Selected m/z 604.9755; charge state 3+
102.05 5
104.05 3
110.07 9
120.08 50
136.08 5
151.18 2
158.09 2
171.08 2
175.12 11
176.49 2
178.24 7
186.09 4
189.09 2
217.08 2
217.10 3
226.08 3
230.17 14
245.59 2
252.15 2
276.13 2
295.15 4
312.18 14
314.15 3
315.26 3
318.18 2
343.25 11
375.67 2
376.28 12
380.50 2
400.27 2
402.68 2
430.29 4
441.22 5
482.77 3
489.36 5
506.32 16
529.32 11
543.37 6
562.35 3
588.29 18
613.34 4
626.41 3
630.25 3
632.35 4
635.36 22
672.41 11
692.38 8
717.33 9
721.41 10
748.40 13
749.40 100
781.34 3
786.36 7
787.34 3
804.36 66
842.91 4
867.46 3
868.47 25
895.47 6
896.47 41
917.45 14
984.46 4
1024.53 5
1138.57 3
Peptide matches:
  (+229.16)-LYENFISEFEHR (high, 99%)
PTMs: a TMT 6/10/11-plex tag on the N-terminus
Error: +0.1 ppm
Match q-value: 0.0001
Protein match: 26S proteasome non-ATPase regulatory subunit 13 (PSMD13, A0ABI7W4U7)
Taxon: Felis catus
Peaks accounted for: 102.05 [immonium E], 110.07 [immonium H], 120.08 [immonium F], 136.08 [immonium Y], 158.09 [y1-NH3], 175.12 [y1], 189.09 [int. SE-CO], 217.08 [int. SE], 230.17 [cleaved tag], 295.15 [y2-NH3], 312.18 [y2], 315.26 [a1], 343.25 [b1], 402.68 [y6(2+)], 441.22 [y3], 506.32 [b2], 588.29 [y4], 635.36 [b3], 717.33 [y5], 721.41 [a4], 749.40 [b4], 786.36 [y6-H2O], 787.34 [y6-NH3], 804.36 [y6], 868.47 [a5], 896.47 [b5], 917.45 [y7]

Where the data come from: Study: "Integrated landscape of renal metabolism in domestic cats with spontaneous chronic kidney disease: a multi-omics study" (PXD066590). The sample originates from Felis catus. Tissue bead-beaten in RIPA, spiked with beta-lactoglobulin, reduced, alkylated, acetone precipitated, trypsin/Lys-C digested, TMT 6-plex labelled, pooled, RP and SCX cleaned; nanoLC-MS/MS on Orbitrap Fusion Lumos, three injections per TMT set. Cleavage enzyme: trypsin. Acquisition was done on Orbitrap Fusion Lumos.